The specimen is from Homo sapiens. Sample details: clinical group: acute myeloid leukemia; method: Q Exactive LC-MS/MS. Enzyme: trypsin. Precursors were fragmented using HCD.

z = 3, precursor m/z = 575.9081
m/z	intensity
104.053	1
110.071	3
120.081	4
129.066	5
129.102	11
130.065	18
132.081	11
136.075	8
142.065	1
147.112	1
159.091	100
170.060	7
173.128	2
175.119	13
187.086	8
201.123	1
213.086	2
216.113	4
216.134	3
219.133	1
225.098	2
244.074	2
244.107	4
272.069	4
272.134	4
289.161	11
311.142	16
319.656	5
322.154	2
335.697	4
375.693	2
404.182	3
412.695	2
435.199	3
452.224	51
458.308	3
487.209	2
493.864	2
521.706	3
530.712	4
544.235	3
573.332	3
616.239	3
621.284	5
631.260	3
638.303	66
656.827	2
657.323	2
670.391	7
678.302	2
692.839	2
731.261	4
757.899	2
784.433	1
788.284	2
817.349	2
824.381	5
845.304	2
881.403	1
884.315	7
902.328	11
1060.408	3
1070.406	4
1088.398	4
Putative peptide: (pyro)-QC(cam)SKEDGGGWWYNR
Match confidence: 99%
Modifications: cyclisation to pyroglutamate on the N-terminus and carbamidomethylation on C2
Monoisotopic mass: 1724.7002 Da
Bonds covered: 10 of 13
Measured neutral mass: 1724.702 Da
Residues the ladder does not order: Q1-C2, S3-E5
Explained peaks:
y1+	175.119
y2+	289.161
y3+	452.224
y4+	638.303
y4++	319.656
y5+	824.381
y5++	412.695
y6+	881.403
b2+	272.069
b5+	616.239
b6+	731.261
b7+	788.284
b8+	845.304
b9+	902.328
b10+	1088.398
y2-NH3+	272.134
y3-NH3+	435.199
y4-NH3++	311.142
y5-NH3++	404.182
b9-H2O+	884.315
b10-H2O+	1070.406
a2+	244.074
a10+	1060.408
internal GW-CO	216.113
internal SK	216.134
internal GW	244.107
internal GGWW	487.209
immonium Y	136.075
immonium W	159.091